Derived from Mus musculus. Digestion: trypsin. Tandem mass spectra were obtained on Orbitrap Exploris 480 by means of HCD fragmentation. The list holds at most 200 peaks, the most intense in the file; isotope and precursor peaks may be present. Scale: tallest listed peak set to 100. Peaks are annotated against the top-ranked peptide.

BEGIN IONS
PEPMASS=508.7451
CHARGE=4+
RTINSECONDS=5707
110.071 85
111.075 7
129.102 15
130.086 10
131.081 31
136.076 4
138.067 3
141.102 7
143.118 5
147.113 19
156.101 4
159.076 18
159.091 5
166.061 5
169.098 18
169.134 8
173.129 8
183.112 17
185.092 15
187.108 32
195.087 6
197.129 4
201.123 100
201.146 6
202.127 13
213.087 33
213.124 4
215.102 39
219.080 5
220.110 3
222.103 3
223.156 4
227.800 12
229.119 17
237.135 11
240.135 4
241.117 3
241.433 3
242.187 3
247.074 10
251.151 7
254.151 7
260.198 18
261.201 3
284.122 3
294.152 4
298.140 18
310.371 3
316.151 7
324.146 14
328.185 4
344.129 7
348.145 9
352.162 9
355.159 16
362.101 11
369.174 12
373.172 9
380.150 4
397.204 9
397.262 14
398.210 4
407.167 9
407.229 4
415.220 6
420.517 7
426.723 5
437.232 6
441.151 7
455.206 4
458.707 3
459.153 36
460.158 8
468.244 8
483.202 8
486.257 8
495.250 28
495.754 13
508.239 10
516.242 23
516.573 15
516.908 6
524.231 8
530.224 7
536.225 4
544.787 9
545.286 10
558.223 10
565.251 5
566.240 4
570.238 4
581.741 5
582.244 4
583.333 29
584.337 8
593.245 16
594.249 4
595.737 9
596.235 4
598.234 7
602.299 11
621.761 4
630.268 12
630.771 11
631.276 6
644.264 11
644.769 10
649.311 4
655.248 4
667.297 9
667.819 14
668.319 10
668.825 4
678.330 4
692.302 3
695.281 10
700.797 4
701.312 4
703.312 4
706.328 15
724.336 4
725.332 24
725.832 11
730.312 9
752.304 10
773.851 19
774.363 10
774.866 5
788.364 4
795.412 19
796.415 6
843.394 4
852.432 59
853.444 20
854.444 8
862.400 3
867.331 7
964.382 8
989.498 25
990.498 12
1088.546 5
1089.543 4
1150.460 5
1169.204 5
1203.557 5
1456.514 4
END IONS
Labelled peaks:
147.113 → y1
260.198 → y2
397.262 → y3
583.333 → y4
795.412 → y6
852.432 → y7
426.723 → y7++
989.498 → y8
495.250 → y8++
1088.546 → y9
544.787 → y9++
602.299 → y10++
667.819 → y11++
773.851 → y13++
516.242 → y13+++
215.102 → b2
328.185 → b3
415.220 → b4
486.257 → b5
725.332 → b14++
129.102 → y1-H2O
130.086 → y1-NH3
242.187 → y2-H2O
397.204 → b4-H2O
468.244 → b5-H2O
187.108 → a2
284.122 → int. APD
298.140 → int. DIS-H2O
316.151 → int. DIS
344.129 → int. PDM
352.162 → int. DVH
362.101 → int. DMD
407.167 → int. HGPD
437.232 → int. WHL
459.153 → int. PDMD
483.202 → int. MDVH
536.225 → int. PDWH
558.223 → int. PDMDV
649.311 → int. PDWHL
695.281 → int. PDMDVH
110.071 → Imm-H
159.091 → Imm-W
111.075 → Imm-H iso1
261.201 → y2 iso1
398.210 → b4-H2O iso1
460.158 → int. PDMD iso1
495.754 → y8++ iso1
516.573 → y13+++ iso1
516.908 → y13+++ iso2
545.286 → y9++ iso1
584.337 → y4 iso1
668.319 → y11++ iso1
668.825 → y11++ iso2
725.832 → b14++ iso1
796.415 → y6 iso1
990.498 → y8 iso1
1089.543 → y9 iso1
Candidate: VDISAPDMDVHGPDWHLK
Assignment confidence: 99%
Competing matches: none close
Mods: none | Molecular formula: C90H134N24O28S | Backbone bonds with an ion: 14 of 17 | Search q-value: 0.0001 | Source protein: AHNAK nucleoprotein (Ahnak, E9Q616) | Residues the ladder does not order: V1-D2, P6-D7, P13-D14